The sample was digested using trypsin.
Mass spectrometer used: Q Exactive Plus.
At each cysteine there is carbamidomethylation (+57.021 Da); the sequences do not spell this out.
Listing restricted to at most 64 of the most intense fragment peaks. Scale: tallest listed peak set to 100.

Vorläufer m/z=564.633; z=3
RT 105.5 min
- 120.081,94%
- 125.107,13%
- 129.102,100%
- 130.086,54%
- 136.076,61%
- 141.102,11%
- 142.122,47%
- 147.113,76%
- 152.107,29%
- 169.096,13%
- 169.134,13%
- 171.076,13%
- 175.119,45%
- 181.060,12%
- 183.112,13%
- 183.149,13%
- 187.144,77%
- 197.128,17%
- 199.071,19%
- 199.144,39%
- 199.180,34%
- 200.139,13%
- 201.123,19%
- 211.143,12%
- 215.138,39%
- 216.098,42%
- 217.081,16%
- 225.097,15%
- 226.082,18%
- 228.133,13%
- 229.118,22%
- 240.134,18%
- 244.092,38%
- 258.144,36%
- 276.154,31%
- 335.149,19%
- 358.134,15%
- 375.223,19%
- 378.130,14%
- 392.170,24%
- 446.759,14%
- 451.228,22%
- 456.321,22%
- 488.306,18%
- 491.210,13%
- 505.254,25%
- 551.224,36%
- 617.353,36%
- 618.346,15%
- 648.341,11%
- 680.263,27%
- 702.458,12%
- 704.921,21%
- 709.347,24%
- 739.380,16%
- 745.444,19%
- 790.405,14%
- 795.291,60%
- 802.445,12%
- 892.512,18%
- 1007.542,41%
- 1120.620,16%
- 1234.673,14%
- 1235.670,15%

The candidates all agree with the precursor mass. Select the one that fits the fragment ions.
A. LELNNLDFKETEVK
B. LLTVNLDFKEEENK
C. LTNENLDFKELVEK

Option C.

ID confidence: 99%
Fragment annotation:
- F immonium, 120.08
- y1-H2O+, 129.10
- y1-NH3+, 130.09
- y1+, 147.11
- a2+, 187.14
- b2-H2O+, 197.13
- b2+, 215.14
- y2-H2O+, 258.14
- y2+, 276.15
- NEN internal, 358.13
- y3+, 375.22
- y7++, 446.76
- y4+, 488.31
- y5+, 617.35
- y12++, 739.38
- y6+, 745.44
- y7+, 892.51
- y8+, 1007.54
- y9+, 1120.62
- y10+, 1234.67
- y10+ iso1, 1235.67